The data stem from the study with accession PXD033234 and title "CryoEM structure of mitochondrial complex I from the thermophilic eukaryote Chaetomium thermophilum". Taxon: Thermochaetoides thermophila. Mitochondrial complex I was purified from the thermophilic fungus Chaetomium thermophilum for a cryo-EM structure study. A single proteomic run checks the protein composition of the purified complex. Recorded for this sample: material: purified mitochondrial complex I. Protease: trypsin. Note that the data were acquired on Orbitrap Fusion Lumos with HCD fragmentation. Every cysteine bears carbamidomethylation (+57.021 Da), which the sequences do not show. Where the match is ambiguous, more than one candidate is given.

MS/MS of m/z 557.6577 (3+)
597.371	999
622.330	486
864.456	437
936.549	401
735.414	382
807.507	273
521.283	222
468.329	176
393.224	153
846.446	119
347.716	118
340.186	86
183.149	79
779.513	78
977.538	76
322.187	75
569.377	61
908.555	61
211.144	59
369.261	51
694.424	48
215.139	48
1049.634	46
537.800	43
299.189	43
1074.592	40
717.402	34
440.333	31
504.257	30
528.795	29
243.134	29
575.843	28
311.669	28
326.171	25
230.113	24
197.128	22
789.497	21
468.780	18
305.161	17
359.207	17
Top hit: RIVVEPLELTQAFR
P(correct): 99%
Also possible: none found
Modifications: none
Molecular formula: C76H127N21O21
Backbone bonds with an ion: 10 of 13
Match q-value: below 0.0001
Protein: NADH-ubiquinone oxidoreductase 30.4 kDa subunit-like protein (CTHT_0043400, G0S8U1)
Protein positions: 242-255
Organism: Chaetomium thermophilum
Stretches of unproven order: R1-V3, F13-R14
Fragment assignments:
183.15  internal-PL-CO
197.13  internal-LT-H2O
211.14  internal-PL
215.14  internal-LT
230.11  internal-TQ
243.13  internal-LE
299.19  b5(2+)
305.16  y2-NH3
311.67  y5(2+)
322.19  y2
326.17  internal-VEP
340.19  internal-EPL
347.72  b6(2+)
359.21  y6-H2O(2+)
369.26  b3
393.22  y3
440.33  a4
468.33  b4
468.78  b8(2+)
504.26  y4-NH3
521.28  y4
528.80  y9-H2O(2+)
537.80  y9(2+)
569.38  a5
575.84  b10(2+)
597.37  b5
622.33  y5
694.42  b6
717.40  y6-H2O
735.41  y6
779.51  a7
789.50  b7-H2O
807.51  b7
846.45  y7-H2O
864.46  y7
908.56  a8
936.55  b8
977.54  y8
1049.63  b9
1074.59  y9